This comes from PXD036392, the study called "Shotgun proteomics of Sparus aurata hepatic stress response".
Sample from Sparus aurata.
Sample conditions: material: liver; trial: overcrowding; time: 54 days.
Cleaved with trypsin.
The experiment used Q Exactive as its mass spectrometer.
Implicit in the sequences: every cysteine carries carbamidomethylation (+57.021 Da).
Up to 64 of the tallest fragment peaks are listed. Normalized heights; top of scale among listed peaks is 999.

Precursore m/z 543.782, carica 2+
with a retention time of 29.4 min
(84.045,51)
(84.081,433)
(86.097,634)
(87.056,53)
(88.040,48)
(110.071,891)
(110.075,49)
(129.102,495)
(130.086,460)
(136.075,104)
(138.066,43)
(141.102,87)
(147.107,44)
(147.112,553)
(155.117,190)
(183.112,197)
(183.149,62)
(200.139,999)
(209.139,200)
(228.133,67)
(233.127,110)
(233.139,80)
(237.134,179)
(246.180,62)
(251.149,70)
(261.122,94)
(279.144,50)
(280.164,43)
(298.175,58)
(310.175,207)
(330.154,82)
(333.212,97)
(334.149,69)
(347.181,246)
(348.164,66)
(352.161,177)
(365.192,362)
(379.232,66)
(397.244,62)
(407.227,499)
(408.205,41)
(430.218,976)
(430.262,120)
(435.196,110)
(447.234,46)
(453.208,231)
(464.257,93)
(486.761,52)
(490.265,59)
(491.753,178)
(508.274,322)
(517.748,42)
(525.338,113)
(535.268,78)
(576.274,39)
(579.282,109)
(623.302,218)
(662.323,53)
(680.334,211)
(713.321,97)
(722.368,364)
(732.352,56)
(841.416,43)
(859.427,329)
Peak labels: 147.112: y1 +K, 310.175: y2 +Y, 407.227: y3 +P, 508.274: y4 +T, 623.302: y5 +D, 722.368: y6 +V, 859.427: y7 +H, 430.218: y7++, 486.761: y8++ +I, 228.133: b2 +NI, 365.192: b3 +H, 464.257: b4 +V, 579.282: b5 +D, 680.334: b6 +T, 129.102: y1-H2O, 130.086: y1-NH3, 490.265: y4-H2O, 841.416: y7-H2O, 347.181: b3-H2O, 348.164: b3-NH3, 447.234: b4-NH3, 662.323: b6-H2O, 87.056: a1, 200.139: a2, 535.268: p-NH3++, 209.139: int HV-CO, 233.127: int PY-CO, 237.134: int HV, 251.149: int IH, 261.122: int PY, 352.161: int HVD, 453.208: int HVDT, 84.081: immonium K-NH3, 86.097: immonium L/I, 88.040: immonium D, 110.071: immonium H, 136.075: immonium Y
Best candidate: NIHVDTPYK
Match probability: 99%
Also possible: none in contention
Mods: none | Molecular formula: C49H75N13O15 | Protein match: Dolichyl-diphosphooligosaccharide--protein glycosyltransferase subunit 1 (RPN1, A0A671VF76) | Protein positions: 377-385 | Protein's organism: Sparus aurata | Measured neutral mass: 1085.549 Da | Order not fixed by the main ion series: none